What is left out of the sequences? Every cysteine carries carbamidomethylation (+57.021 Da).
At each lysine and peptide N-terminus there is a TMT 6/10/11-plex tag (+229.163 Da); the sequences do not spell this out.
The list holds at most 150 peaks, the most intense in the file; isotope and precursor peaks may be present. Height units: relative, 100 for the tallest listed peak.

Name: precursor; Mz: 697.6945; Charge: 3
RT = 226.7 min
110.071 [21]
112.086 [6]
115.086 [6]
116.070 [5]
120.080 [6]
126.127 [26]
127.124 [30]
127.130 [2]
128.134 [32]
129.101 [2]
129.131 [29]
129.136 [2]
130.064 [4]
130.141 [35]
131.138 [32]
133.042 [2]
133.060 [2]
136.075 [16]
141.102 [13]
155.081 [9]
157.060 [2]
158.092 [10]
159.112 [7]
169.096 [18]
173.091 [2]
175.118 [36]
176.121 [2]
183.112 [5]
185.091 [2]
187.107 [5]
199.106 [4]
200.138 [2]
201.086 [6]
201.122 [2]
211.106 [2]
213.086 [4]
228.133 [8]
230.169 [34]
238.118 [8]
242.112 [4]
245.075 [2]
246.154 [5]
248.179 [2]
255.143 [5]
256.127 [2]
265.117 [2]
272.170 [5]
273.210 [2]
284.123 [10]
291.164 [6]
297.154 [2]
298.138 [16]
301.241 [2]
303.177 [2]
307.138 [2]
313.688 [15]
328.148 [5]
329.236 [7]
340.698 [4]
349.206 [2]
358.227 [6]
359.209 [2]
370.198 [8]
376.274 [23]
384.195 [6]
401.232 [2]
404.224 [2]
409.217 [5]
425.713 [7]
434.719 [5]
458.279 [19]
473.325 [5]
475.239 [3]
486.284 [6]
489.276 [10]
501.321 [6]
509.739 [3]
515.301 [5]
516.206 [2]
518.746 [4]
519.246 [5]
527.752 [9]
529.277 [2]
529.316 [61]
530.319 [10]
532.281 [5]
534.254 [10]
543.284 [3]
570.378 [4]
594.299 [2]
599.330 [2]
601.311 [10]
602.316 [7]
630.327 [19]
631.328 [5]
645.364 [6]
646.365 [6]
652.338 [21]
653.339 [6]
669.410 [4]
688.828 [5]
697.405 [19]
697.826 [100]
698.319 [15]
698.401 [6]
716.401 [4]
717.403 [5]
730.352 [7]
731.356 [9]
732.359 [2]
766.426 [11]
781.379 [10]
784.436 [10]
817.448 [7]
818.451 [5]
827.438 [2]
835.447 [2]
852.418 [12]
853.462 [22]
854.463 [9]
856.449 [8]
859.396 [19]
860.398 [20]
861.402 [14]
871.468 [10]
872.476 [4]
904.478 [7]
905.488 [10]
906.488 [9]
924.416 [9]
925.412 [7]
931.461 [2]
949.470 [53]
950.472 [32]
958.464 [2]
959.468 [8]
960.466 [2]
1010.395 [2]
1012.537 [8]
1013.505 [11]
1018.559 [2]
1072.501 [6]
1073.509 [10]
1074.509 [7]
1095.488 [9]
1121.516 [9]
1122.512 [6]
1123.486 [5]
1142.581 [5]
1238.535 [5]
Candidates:
1. VEAPASSVGDPAEYGTGVR, probability 90%
PTMs: only the fixed ones | Theoretical neutral mass: 2090.0483 Da | Precursor error: +6.4 ppm | Share of listed intensity explained: 47% | Measured neutral mass: 2090.062 Da
Matched peaks: [(529.316, "b3"), (949.470, "y9"), (175.118, "y1"), (130.141, "reporter ion"), (230.169, "tag ion"), (128.134, "reporter ion"), (950.472, "y9 13C"), (131.138, "reporter ion"), (127.124, "reporter ion"), (129.131, "reporter ion"), (126.127, "reporter ion"), (853.462, "b7-H2O"), (652.338, "y6"), (458.279, "b2"), (298.138, "internal EAP"), (136.075, "imm. Y"), (852.418, "y8"), (766.426, "b6-H2O"), (871.468, "b7"), (489.276, "y5"), (158.092, "y1-NH3"), (784.436, "b6"), (781.379, "y7"), (284.123, "internal DPA"), (530.319, "b3 13C"), (1121.516, "y11"), (854.463, "b7-H2O 13C"), (238.118, "internal PAS-H2O"), (329.236, "b1"), (112.086, "imm. R-NH3"), (1122.512, "y11 13C"), (653.339, "y6 13C"), (501.321, "a3"), (688.828, "y14-H2O++"), (1142.581, "b10"), (872.476, "b7 13C"), (475.239, "y9++"), (256.127, "internal PAS"), (127.130, "reporter ion"), (301.241, "a1"), (129.136, "reporter ion"), (931.461, "y9-H2O"), (176.121, "y1 13C")]

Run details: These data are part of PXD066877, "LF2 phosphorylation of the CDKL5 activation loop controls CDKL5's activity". The sample under study is from Chlamydomonas reinhardtii. The sample: method: TMT 6-plex, Q Exactive Plus. Peptides were produced with trypsin as the protease. The experiment used HCD for fragmentation.